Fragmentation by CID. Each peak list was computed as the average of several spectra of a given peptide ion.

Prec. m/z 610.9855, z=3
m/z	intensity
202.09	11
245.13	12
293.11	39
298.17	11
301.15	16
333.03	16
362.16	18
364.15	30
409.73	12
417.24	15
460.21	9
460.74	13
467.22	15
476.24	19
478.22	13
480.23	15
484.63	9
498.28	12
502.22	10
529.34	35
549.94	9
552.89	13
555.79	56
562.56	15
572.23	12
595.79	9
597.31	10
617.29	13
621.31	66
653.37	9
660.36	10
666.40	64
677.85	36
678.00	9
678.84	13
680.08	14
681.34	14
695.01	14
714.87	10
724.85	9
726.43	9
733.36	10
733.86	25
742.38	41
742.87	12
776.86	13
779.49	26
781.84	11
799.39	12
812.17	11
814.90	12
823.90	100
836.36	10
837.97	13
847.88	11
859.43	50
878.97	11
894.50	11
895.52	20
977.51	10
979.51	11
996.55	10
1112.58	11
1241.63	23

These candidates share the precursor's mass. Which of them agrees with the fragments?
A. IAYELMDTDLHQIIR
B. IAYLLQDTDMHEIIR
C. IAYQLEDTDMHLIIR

IAYELMDTDLHQIIR, listed as A. Per candidate, the matched b and y ions number 13 for A, 3 for B and 4 for C.

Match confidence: 0.99
Peak assignments:
- internal LM, 245.13
- internal YE, 293.11
- internal AYE, 364.15
- internal TDLH, 467.22
- y8++, 498.28
- y4, 529.34
- y9++, 555.79
- y10++, 621.31
- y5, 666.40
- y11++, 677.85
- y12-H2O++, 733.36
- y12-NH3++, 733.86
- y12++, 742.38
- y12++ iso1, 742.87
- y6, 779.49
- y13-H2O++, 814.90
- y13++, 823.90
- b7, 836.36
- y14++, 859.43
- y7, 894.50
- y8-H2O, 977.51
- y10, 1241.63